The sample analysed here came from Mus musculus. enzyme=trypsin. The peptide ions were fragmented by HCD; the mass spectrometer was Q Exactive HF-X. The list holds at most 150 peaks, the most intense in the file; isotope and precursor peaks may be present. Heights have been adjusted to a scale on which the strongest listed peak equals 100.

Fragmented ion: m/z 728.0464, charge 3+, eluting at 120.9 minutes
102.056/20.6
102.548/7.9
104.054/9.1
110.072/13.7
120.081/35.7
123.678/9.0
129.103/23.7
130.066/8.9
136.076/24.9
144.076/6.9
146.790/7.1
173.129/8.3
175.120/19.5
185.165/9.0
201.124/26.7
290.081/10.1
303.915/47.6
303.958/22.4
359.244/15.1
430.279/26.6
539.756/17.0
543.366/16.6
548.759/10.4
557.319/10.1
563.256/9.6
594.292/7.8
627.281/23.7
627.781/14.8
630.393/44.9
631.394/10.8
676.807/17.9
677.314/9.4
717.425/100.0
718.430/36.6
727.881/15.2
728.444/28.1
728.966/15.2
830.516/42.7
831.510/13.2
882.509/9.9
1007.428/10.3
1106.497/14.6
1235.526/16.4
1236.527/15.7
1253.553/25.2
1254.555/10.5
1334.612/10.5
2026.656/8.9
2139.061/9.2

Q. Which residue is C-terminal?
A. Arginine, symbol R.

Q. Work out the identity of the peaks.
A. y(1) +R at 175.120; y(3) +LA at 359.244; y(4) +A at 430.279; y(5) +L at 543.366; y(6) +S at 630.393; y(7) +S at 717.425; y(8) +L at 830.516; y(16)^2 at 882.509; b(2) +EC(+57.02) at 290.081; b(10) at 1253.553; b(10)^2 at 627.281; b(11)^2 +V at 676.807; b(8)-H2O at 1007.428; b(9)-H2O at 1106.497; b(10)-H2O at 1235.526; b(11)-H2O at 1334.612; a(1) at 102.056; internal-LS-CO at 173.129; internal-LS at 201.124; imm. H at 110.072; b(10)^2 M+1 at 627.781; y(6) M+1 at 631.394; b(11)^2 M+1 at 677.314; y(7) M+1 at 718.430; b(10)-H2O M+1 at 1236.527; b(10) M+1 at 1254.555

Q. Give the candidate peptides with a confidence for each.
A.
1. EC(+57.02)EQILHDVEVLSSLALAR (confidence 0.99)

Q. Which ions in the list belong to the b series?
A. b2, b10 and b11.

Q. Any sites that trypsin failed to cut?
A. None present.

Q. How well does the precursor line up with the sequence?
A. The theoretical value, m/z 728.0439, yields a relative error of +3.4 ppm.